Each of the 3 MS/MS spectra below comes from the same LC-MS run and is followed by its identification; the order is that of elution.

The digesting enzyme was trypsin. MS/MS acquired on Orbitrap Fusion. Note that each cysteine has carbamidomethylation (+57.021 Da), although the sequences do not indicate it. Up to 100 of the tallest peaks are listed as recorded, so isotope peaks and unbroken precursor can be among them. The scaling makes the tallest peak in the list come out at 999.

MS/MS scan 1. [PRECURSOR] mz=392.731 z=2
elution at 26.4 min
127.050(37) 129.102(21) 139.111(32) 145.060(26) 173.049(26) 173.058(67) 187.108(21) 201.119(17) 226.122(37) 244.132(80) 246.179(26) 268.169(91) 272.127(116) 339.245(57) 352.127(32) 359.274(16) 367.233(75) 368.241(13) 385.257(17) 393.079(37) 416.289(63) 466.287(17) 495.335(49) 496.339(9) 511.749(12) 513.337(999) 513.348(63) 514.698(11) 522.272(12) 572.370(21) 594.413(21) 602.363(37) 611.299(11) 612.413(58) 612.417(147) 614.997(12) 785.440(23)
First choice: GDVPGLVK
Confidence: 0.95
Close rivals: none
Ion assignments: 129.102 -> y1-H2O; 145.060 -> a2; 173.058 -> b2; 244.132 -> a3; 246.179 -> y2; 268.169 -> int(PGL); 272.127 -> b3; 359.274 -> y3; 416.289 -> y4; 513.337 -> y5; 612.413 -> y6

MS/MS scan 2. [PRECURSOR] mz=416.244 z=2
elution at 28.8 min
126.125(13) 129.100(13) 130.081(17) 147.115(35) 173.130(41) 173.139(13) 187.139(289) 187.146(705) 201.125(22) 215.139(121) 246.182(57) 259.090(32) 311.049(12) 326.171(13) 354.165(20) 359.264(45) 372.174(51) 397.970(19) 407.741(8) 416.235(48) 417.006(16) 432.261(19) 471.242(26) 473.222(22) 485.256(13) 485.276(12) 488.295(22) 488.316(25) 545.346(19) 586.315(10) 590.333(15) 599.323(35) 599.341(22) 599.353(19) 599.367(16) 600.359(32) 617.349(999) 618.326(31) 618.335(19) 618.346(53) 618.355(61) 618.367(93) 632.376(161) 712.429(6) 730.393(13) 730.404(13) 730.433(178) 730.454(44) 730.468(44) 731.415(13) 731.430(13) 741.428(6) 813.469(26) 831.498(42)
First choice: TLEEIVK
Confidence: 0.99
Close rivals: none
Ion assignments: 129.100 -> y1-H2O; 147.115 -> y1; 187.146 -> a2; 215.139 -> b2; 246.182 -> y2; 259.090 -> int(EE); 326.171 -> b3-H2O; 354.165 -> int(LEE-H2O); 359.264 -> y3; 372.174 -> int(LEE); 471.242 -> int(EEIV); 473.222 -> b4; 485.256 -> int(LEEI); 488.316 -> y4; 586.315 -> b5; 599.341 -> y5-H2O; 617.349 -> y5; 712.429 -> y6-H2O; 730.433 -> y6

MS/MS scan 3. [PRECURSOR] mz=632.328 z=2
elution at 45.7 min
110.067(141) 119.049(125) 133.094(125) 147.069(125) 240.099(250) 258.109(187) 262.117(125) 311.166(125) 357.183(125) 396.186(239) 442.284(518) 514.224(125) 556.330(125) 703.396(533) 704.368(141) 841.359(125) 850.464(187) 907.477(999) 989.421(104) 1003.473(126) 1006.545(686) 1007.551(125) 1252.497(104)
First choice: EQVGFFNPVAR
Confidence: 0.99
Close rivals: none
Ion assignments: 240.099 -> b2-H2O; 258.109 -> b2; 357.183 -> b3; 396.186 -> b4-H2O; 442.284 -> y4; 556.330 -> y5; 703.396 -> y6; 850.464 -> y7; 907.477 -> y8; 1006.545 -> y9; 1007.551 -> y9 isotope